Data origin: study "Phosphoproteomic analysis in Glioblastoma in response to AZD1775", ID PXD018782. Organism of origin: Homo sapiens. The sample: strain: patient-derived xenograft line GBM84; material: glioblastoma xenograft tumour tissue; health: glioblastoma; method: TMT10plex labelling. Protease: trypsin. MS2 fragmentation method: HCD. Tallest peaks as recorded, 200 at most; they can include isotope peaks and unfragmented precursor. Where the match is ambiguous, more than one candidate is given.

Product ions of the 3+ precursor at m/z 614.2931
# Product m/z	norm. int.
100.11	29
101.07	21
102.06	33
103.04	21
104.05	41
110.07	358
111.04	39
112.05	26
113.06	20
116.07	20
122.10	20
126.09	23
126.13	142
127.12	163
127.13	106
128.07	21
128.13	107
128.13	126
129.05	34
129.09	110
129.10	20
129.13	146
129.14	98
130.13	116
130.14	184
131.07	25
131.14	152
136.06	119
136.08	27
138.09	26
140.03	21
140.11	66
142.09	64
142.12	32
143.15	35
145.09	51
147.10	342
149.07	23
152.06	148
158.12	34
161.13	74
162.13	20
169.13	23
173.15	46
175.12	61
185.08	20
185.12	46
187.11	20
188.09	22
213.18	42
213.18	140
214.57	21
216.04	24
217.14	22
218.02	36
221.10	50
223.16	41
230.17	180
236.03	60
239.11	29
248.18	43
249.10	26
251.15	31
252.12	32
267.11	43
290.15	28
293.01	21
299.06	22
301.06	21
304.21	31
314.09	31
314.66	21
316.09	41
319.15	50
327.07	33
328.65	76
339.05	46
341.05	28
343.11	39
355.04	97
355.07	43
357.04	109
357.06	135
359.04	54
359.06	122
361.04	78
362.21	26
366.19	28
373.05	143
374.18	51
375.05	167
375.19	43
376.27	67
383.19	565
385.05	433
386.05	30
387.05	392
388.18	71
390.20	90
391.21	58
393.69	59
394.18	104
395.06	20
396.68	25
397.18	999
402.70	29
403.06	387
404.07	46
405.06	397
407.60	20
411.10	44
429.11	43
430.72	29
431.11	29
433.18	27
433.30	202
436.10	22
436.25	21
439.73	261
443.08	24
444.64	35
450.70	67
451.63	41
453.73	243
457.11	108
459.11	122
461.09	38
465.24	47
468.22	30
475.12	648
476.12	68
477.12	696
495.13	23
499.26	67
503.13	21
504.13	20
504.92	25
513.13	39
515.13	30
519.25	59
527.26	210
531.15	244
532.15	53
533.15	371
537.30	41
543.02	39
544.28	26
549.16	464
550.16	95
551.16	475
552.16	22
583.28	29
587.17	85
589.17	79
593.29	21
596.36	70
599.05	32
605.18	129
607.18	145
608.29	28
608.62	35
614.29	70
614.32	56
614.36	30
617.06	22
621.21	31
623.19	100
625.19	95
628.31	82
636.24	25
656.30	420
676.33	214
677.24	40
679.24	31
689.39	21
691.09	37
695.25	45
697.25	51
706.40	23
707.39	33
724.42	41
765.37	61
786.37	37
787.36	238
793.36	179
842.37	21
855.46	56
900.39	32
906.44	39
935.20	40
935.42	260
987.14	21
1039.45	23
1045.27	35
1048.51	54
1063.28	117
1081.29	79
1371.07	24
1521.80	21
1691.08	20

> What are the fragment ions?
376.27 y1 +K[TMT6plex] | 433.30 y2 +G | 676.33 y3 +Y[Phospho] | 402.70 y4++ +Q | 935.42 y5 +M | 468.22 y5++ | 1048.51 y6 +L | 593.29 y7++ +H | 390.20 b1 +[TMT6plex]-C[Carbamidomethyl] | 527.26 b2 +H | 656.30 b3 +E | 328.65 b3++ | 793.36 b4 +H | 397.18 b4++ | 906.44 b5 +L | 453.73 b5++ | 519.25 b6++ +M | 583.28 b7++ +Q | 786.37 y4-H2O | 787.36 y4-NH3 | 394.18 y4-NH3++ | 388.18 b4-H2O++ | 362.21 a1 | 499.26 a2 | 628.31 a3 | 765.37 a4 | 608.29 prec-H2O+++ | 608.62 prec-NH3+++ | 614.29 prec+++ | 429.11 QY[Phospho]G internal | 503.13 MQY[Phospho] internal | 101.07 imm. Q | 102.06 imm. E | 104.05 imm. M | 110.07 imm. H | 136.08 imm. Y | 216.04 imm. Y(ph) | 230.17 intact tag | 126.13 reporter | 127.12 reporter | 127.13 reporter | 128.13 reporter | 128.13 reporter | 129.13 reporter | 129.14 reporter | 130.13 reporter | 130.14 reporter | 131.14 reporter

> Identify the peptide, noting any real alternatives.
[TMT6plex]-C[Carbamidomethyl]HEHLMQY[Phospho]GK[TMT6plex]
How sure: 99%